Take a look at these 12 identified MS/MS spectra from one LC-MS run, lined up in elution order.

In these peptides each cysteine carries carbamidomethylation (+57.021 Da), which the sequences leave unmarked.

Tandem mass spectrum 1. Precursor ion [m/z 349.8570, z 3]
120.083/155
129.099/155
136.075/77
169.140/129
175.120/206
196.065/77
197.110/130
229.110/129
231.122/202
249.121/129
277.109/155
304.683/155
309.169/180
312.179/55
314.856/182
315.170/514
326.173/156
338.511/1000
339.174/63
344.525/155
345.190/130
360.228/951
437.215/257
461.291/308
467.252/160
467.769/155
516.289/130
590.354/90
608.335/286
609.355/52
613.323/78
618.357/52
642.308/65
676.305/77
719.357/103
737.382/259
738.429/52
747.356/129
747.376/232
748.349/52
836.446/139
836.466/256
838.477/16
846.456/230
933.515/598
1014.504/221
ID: NPVEFTGKR
Estimated confidence: 0.99
PTMs: none | Precursor mass error: -1.6 ppm
Ions assigned:
  120.08 imm F
  175.12 y1
  249.12 int FT
  304.68 y5++
  326.17 int PVE
  360.23 y3
  437.22 b8++
  461.29 y4
  467.25 y8++
  590.35 y5-H2O
  608.34 y5
  719.36 y6-H2O
  737.38 y6
  836.47 y7
  933.52 y8

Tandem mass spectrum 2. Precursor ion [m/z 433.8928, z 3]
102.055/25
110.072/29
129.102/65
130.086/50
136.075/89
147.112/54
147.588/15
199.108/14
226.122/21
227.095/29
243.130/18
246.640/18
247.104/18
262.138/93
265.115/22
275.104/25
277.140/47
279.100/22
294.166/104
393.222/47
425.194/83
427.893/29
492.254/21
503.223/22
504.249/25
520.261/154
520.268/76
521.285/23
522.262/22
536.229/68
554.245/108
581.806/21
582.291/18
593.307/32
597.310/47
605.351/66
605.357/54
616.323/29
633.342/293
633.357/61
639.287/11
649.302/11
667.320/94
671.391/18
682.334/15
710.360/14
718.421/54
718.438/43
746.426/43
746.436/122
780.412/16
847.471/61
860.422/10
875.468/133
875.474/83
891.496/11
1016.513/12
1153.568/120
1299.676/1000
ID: HRPELIEYDK
Estimated confidence: 0.99
PTMs: none | Precursor mass error: -4.1 ppm
Ions assigned:
  102.06 imm E
  110.07 imm H
  129.10 y1-H2O
  130.09 y1-NH3
  136.08 imm Y
  147.11 y1
  147.59 b2++
  243.13 int EL
  262.14 y2
  277.14 b2-NH3
  279.10 int YD
  294.17 b2
  425.19 y3
  427.89 prec-H2O+++
  503.22 b4-NH3
  520.26 b4
  536.23 y4-H2O
  554.25 y4
  581.81 y9++
  605.35 a5
  616.32 b5-NH3
  633.34 b5
  649.30 y5-H2O
  667.32 y5
  718.44 a6
  746.44 b6
  780.41 y6
  847.47 a7
  875.47 b7
  1153.57 b9
  1299.68 prec

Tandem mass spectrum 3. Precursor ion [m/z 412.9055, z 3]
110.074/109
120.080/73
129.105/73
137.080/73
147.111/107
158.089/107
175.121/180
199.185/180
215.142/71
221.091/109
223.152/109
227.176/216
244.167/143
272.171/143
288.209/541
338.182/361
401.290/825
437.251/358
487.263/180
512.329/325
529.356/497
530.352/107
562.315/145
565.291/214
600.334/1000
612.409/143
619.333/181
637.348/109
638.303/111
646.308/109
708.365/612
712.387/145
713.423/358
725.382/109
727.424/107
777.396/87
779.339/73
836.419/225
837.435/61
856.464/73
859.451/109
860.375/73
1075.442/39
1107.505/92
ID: IIHESGAQILR
Estimated confidence: 0.99
PTMs: none | Precursor mass error: -3.2 ppm
Ions assigned:
  110.07 imm H
  158.09 y1-NH3
  175.12 y1
  199.19 a2
  227.18 b2
  288.21 y2
  401.29 y3
  437.25 y8++
  512.33 y4-NH3
  529.36 y4
  530.35 y4 isotope
  562.32 y10++
  619.33 b6-H2O
  637.35 b6
  708.37 b7
  727.42 y7-NH3
  836.42 b8
  837.44 b8 isotope
  856.46 y8-NH3

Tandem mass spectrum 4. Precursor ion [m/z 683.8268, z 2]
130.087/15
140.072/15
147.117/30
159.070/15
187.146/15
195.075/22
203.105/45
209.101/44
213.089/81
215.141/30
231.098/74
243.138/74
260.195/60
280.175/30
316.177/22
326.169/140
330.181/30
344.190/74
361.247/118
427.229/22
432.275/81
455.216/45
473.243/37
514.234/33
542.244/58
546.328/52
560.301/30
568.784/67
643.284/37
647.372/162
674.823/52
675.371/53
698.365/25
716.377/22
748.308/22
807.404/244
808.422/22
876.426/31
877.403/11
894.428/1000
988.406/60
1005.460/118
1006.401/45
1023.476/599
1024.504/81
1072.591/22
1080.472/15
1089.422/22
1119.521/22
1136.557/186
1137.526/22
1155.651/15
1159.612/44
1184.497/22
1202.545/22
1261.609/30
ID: ETLESCTNATLK
Estimated confidence: 0.99
PTMs: only the fixed ones | Precursor mass error: -4.1 ppm
Ions assigned:
  130.09 y1-NH3
  147.12 y1
  187.15 int TL-CO
  203.11 a2
  213.09 b2-H2O
  215.14 int TL
  231.10 b2
  243.14 int LE
  260.20 y2
  316.18 a3
  326.17 b3-H2O
  344.19 b3
  361.25 y3
  432.28 y4
  455.22 b4-H2O
  542.24 b5-H2O
  546.33 y5
  568.78 y10++
  647.37 y6
  674.82 prec-H2O++
  807.40 y7
  876.43 y8-H2O
  877.40 y8-NH3
  894.43 y8
  988.41 b9-H2O
  1005.46 y9-H2O
  1006.40 b9
  1023.48 y9
  1089.42 b10-H2O
  1119.52 y10-NH3
  1136.56 y10
  1202.55 b11-H2O

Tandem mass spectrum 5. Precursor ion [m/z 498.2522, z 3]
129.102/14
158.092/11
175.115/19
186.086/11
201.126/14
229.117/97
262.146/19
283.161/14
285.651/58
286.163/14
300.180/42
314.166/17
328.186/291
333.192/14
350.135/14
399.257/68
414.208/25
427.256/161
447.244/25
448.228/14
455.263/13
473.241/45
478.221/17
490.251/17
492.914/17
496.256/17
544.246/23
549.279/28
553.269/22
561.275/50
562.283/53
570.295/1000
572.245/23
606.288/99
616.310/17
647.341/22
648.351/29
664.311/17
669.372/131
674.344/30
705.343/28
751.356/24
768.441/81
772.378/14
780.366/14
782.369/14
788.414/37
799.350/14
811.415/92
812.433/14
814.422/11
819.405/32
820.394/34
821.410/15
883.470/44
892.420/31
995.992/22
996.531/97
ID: KSDFQVNLNNASR
Estimated confidence: 0.90
PTMs: none | Precursor mass error: -5.5 ppm
Ions assigned:
  158.09 y1-NH3
  175.12 y1
  262.15 y2
  333.19 y3
  447.24 y4
  478.22 b4
  544.25 y5-NH3
  561.28 y5
  606.29 b5
  616.31 b11++
  674.34 y6
  705.34 b6
  788.41 y7
  819.41 b7

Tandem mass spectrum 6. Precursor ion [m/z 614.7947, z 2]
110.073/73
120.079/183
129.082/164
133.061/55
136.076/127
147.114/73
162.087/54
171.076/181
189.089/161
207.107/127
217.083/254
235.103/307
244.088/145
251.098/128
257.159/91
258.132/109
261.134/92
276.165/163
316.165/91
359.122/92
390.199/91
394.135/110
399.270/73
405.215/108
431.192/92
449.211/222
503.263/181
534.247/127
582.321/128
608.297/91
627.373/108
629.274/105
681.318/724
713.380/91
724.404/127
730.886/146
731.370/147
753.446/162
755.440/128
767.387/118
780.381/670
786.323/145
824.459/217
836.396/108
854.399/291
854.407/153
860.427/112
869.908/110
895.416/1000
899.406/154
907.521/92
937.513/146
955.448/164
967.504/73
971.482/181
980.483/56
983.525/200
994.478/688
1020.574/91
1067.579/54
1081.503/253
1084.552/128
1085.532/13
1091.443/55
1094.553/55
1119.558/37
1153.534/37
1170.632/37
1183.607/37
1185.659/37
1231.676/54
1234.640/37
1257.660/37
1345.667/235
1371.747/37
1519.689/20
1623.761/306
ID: FSVDVFEETR
Estimated confidence: 0.99
PTMs: none | Precursor mass error: -1.9 ppm
Ions assigned:
  120.08 imm F
  207.11 a2
  235.10 b2
  276.17 y2
  316.17 b3-H2O
  405.22 y3
  431.19 b4-H2O
  449.21 b4
  534.25 y4
  681.32 y5
  780.38 y6
  895.42 y7
  994.48 y8
  1081.50 y9

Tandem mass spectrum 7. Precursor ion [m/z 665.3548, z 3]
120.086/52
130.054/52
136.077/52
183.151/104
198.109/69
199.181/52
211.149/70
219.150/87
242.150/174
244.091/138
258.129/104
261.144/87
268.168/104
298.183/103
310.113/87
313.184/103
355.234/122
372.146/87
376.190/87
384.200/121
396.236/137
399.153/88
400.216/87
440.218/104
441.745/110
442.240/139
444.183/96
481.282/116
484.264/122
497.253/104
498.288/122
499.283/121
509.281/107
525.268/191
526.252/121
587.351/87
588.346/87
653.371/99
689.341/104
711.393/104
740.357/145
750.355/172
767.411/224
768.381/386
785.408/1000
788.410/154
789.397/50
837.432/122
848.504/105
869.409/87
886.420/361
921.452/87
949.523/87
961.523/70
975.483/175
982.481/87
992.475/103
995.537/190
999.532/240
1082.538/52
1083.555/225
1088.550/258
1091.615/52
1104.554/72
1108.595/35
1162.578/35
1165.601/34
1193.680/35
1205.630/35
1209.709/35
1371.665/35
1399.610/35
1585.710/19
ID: IQASVATNPIITPVAQENQ
Estimated confidence: 0.90
PTMs: none | Precursor mass error: -2.7 ppm
Ions assigned:
  242.15 b2
  244.09 y2-NH3
  268.17 int PVA
  313.18 b3
  372.15 y3-H2O
  400.22 b4
  481.28 b5-H2O
  499.28 b5
  525.27 int PVAQE
  653.37 b7-H2O
  767.41 b8-H2O
  768.38 b8-NH3
  785.41 b8
  869.41 y8-NH3
  886.42 y8
  982.48 y9-NH3
  995.54 b10
  999.53 y9
  1091.62 b11-NH3
  1108.60 b11
  1209.71 b12

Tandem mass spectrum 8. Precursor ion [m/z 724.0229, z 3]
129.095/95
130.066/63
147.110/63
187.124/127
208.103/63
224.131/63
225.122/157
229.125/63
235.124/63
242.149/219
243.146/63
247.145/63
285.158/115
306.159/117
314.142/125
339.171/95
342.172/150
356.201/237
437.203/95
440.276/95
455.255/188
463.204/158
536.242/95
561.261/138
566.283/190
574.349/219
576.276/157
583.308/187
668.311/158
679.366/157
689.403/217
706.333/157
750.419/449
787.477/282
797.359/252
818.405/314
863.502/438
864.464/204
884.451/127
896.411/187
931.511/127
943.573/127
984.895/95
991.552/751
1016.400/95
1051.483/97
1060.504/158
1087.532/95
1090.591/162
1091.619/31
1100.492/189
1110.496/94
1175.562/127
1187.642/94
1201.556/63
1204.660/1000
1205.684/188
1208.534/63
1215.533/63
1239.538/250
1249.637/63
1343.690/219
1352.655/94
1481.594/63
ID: RYYGGAEVVDEIELLCQR
Estimated confidence: 0.99
PTMs: only the fixed ones | Precursor mass error: -2.6 ppm
Ions assigned:
  455.26 a3
  463.20 y3
  576.28 y4
  668.31 b6
  689.40 y5
  797.36 b7
  818.41 y6
  896.41 b8
  931.51 y7
  1060.50 y8
  1110.50 b10
  1175.56 y9
  1239.54 b11
  1352.66 b12

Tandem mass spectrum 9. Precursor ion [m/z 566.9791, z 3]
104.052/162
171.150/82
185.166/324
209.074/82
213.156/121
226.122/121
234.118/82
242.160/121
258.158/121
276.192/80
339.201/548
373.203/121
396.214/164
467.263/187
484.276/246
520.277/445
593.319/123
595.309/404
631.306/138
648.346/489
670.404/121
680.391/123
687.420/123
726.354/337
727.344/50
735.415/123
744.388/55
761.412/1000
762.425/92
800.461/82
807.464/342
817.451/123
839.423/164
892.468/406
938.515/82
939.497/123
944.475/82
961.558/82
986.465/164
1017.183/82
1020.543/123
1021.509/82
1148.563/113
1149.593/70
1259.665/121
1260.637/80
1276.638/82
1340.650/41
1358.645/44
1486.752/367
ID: IVPLQGAQMLQMLEK
Estimated confidence: 0.99
PTMs: none | Precursor mass error: -3.2 ppm
Ions assigned:
  104.05 imm M
  185.17 a2
  213.16 b2
  339.20 int PLQ
  467.26 int PLQGA
  520.28 y4
  595.31 int PLQGAQ
  631.31 y5-NH3
  648.35 y5
  744.39 y6-NH3
  761.41 y6
  762.43 y6 isotope
  807.46 b8
  892.47 y7
  938.52 b9
  1020.54 y8
  1148.56 y10
  1276.64 y11
  1486.75 y13

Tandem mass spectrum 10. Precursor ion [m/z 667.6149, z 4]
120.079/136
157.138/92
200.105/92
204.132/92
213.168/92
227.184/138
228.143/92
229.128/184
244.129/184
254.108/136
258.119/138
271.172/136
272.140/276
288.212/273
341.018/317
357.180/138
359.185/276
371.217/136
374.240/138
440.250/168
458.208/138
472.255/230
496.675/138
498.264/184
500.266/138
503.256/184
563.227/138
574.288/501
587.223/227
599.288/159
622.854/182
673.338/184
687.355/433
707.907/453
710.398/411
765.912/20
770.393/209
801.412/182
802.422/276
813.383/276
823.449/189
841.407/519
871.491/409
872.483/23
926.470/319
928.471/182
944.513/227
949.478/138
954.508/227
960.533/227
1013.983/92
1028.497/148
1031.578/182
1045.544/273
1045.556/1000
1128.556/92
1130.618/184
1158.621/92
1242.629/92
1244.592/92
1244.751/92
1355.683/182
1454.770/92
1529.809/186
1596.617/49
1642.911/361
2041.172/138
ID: ILEAAEGEIVIDGLNVAHIGLHDLR
Estimated confidence: 0.99
PTMs: none | Precursor mass error: -3.2 ppm
Ions assigned:
  227.18 b2
  271.17 y2-NH3
  288.21 y2
  472.26 y13+++
  622.85 y11++
  707.91 y13++
  710.40 y6
  813.38 b8
  823.45 y7
  871.49 y16++
  926.47 b9
  960.53 y8
  1031.58 y9
  1130.62 y10
  1529.81 y14
  1642.91 y15
  2041.17 y19

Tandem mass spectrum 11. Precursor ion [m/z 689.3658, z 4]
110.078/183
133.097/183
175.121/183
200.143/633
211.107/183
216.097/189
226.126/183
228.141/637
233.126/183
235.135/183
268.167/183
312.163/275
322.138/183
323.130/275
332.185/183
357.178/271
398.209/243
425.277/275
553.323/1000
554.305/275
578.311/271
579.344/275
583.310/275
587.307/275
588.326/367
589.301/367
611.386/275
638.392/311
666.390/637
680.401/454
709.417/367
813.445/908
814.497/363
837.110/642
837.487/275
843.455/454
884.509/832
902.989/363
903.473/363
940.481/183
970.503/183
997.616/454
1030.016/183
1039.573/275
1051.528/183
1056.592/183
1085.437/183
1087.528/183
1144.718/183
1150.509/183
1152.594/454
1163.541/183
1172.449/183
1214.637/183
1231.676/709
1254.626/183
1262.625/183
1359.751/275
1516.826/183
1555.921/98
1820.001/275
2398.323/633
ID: NLEPENLSKAEAVQSFLAFIQHLR
Estimated confidence: 0.90
PTMs: none | Precursor mass error: -5.8 ppm
Ions assigned:
  175.12 y1
  200.14 a2
  211.11 b2-NH3
  216.10 int QS
  228.14 b2
  357.18 b3
  425.28 y3
  553.32 y4
  666.39 y5
  680.40 y11++
  813.45 y6
  884.51 y7
  997.62 y8
  1214.64 y10-NH3
  1231.68 y10
  1359.75 y11
  2398.32 y21

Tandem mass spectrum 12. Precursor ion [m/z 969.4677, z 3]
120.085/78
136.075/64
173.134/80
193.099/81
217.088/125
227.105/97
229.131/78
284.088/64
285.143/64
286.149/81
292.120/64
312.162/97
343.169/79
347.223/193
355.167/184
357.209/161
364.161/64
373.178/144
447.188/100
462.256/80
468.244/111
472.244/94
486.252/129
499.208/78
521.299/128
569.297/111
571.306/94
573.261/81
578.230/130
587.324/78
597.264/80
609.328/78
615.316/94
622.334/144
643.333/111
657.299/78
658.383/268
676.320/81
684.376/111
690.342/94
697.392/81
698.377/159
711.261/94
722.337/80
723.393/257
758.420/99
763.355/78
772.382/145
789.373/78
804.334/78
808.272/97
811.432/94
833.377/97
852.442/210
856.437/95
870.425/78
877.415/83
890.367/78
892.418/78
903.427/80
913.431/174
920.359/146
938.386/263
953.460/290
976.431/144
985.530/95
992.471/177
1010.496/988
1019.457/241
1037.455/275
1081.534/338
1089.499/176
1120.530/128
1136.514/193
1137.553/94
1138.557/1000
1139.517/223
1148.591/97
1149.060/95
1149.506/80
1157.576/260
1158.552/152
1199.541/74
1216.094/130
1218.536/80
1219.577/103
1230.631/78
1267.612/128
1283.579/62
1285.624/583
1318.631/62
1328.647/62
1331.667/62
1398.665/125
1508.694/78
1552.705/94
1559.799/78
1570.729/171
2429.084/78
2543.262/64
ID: SEFTMDNLVVSIGDLFGAGTETTSSTVK
Estimated confidence: 0.99
PTMs: none | Precursor mass error: -3.1 ppm
Ions assigned:
  217.09 b2
  347.22 y3
  357.21 int VSIG
  364.16 b3
  447.19 b4-H2O
  468.24 y9-H2O++
  521.30 y5
  578.23 b5-H2O
  622.33 y6
  643.33 y13++
  711.26 b6
  723.39 y7
  808.27 b7-NH3
  852.44 y8
  877.42 y18-NH3++
  920.36 b8-H2O
  938.39 b8
  953.46 y9
  992.47 y10-H2O
  1010.50 y10
  1019.46 b9-H2O
  1037.46 b9
  1081.53 y11
  1120.53 y12-H2O
  1136.51 b10
  1138.56 y12
  1267.61 y13-H2O
  1285.62 y13
  1318.63 b12-H2O
  1398.67 y14
  1508.69 b14
  1552.71 y16-H2O
  1570.73 y16
  2543.26 y25

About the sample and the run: The digest was prepared with trypsin.